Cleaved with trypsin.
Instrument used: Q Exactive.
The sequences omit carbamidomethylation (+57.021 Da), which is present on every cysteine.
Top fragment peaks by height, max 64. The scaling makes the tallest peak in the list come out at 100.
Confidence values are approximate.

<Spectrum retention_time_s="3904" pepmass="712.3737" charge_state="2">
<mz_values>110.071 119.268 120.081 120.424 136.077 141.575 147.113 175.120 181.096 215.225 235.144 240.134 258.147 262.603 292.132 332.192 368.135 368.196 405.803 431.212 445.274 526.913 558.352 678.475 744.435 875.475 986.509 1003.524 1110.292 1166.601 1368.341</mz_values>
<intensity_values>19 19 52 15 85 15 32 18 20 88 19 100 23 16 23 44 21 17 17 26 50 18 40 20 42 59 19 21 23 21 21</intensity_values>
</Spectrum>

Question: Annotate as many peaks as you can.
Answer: {"y1 +K": 147.113, "y4 +GGA": 332.192, "y5 +L": 445.274, "y6 +L": 558.352, "y7 +W": 744.435, "y8 +M": 875.475, "y9 +Q": 1003.524, "y10 +Y": 1166.601, "b3 +GTV": 258.147, "y9-NH3": 986.509, "b3-H2O": 240.134, "internal-MWL": 431.212, "Imm-Y": 136.077}

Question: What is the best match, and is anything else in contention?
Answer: GTVYQMWLLGGAK
Posterior probability: 99%

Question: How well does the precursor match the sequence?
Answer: The theoretical m/z is 712.3738, which gives an error of -0.1 ppm.